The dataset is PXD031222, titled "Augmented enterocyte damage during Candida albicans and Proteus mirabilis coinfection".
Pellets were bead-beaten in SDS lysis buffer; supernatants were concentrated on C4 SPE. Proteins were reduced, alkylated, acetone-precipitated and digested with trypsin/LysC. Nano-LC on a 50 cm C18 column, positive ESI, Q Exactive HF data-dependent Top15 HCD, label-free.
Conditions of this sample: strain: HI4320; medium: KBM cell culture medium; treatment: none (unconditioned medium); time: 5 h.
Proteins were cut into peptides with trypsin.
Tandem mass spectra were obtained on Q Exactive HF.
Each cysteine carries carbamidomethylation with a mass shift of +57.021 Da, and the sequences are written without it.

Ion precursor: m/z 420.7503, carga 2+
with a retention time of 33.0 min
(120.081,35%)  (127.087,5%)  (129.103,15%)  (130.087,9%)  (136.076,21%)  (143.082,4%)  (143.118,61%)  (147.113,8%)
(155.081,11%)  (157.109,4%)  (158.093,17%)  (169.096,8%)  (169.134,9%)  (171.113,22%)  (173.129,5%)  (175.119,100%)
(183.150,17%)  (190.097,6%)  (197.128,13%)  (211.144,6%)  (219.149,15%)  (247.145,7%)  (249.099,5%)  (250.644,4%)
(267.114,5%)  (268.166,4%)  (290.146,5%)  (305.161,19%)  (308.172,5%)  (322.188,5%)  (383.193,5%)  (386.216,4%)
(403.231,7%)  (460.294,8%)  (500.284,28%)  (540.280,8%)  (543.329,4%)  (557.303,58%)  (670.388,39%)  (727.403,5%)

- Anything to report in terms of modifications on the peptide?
  No, nothing to report.

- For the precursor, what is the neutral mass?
  The expression (m/z − 1.00728) × 2 evaluates to 839.486 Da.

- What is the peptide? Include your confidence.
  {"AVIGPIDR": "almost certain"}

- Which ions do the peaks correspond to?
  127.087: int GP-CO | 143.118: a2 | 155.081: int GP | 157.109: y1-H2O | 158.093: y1-NH3 | 171.113: b2 | 175.119: y1 | 183.150: int PI-CO | 211.144: int PI | 250.644: y4++ | 268.166: int IGP | 290.146: y2 | 383.193: int GPID | 403.231: y3 | 500.284: y4 | 540.280: y5-NH3 | 557.303: y5 | 670.388: y6

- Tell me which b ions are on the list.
  b2.

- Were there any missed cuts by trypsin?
  None.

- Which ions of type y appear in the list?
  y1, y2, y3, y4, y5 and y6.